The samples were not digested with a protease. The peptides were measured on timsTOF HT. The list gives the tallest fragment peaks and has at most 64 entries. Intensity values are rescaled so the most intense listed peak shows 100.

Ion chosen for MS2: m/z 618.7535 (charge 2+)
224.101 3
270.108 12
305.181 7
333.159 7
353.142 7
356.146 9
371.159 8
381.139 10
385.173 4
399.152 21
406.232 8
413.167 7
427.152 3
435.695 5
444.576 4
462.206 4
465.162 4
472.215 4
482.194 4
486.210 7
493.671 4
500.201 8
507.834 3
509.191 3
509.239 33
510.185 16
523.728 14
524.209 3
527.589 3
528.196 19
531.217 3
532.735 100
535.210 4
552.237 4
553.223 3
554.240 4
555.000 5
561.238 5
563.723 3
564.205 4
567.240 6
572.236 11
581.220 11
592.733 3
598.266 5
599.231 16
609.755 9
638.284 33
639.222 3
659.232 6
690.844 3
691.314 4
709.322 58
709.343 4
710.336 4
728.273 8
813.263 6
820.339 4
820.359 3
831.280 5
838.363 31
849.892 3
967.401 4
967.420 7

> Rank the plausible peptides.
DGPEEAECTKTG, 99%

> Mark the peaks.
270.108: b3; 305.181: y3; 333.159: internal-CTK; 356.146: internal-PEE; 371.159: a4; 381.139: b4-H2O; 399.152: b4; 406.232: y4; 413.167: internal-GPEE; 500.201: a5; 509.239: y5; 510.185: b5-H2O; 523.728: y10-H2O^2; 524.209: y10-NH3^2; 528.196: b5; 532.735: y10^2; 552.237: y11-H2O^2; 561.238: y11^2; 572.236: b11-H2O^2; 581.220: b6-H2O; 599.231: b6; 609.755: precursor-H2O^2; 638.284: y6; 659.232: internal-PEEAEC; 691.314: y7-H2O; 709.322: y7; 728.273: b7; 813.263: b8-H2O; 820.359: y8-H2O; 831.280: b8; 838.363: y8; 967.401: y9

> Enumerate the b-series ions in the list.
b3, b4, b5, b6, b7 and b8.

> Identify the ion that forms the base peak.
Peak m/z 532.735 -> y10^2: the last 10 residues (PEEAECTKTG), charge 2+.